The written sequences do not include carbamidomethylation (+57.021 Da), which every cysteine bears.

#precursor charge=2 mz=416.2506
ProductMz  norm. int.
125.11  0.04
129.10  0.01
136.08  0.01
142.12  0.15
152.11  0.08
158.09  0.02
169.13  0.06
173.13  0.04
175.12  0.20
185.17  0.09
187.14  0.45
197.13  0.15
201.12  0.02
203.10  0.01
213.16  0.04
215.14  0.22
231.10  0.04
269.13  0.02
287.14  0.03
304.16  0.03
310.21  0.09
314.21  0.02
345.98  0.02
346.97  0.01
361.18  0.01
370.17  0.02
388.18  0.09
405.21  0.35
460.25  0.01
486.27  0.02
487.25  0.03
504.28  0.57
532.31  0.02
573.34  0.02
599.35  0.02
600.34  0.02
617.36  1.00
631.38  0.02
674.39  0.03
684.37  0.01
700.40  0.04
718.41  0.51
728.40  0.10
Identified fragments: 175.12 (y1); 304.16 (y2); 405.21 (y3); 504.28 (y4); 617.36 (y5); 718.41 (y6); 215.14 (b2); 158.09 (y1-NH3); 287.14 (y2-NH3); 388.18 (y3-NH3); 486.27 (y4-H2O); 487.25 (y4-NH3); 599.35 (y5-H2O); 600.34 (y5-NH3); 700.40 (y6-H2O); 197.13 (b2-H2O); 310.21 (b3-H2O); 187.14 (a2); 173.13 (int. VT-CO); 185.17 (int. LV-CO); 201.12 (int. VT); 203.10 (int. TE-CO); 213.16 (int. LV); 231.10 (int. TE); 314.21 (int. TLV)
Sequences that fit:
- LTLVTER 0.99
Mods: none
Calculated mass: 830.4862 Da
Precursor error: +0.6 ppm
Matched intensity: 86%
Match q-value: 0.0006
From protein: MinD-related protein (VC_2067, Q9KQD3)
Location: 226-232
Taxon: Vibrio cholerae
Neutral mass: 830.487 Da

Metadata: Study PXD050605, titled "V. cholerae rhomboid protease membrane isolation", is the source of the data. Source organism: Vibrio cholerae O1 biovar El Tor str. N16961. The sample: strain: N16961; material: membrane fraction; fraction: gel band 10. Cleavage enzyme: trypsin. The experiment used Orbitrap Fusion Lumos as its mass spectrometer.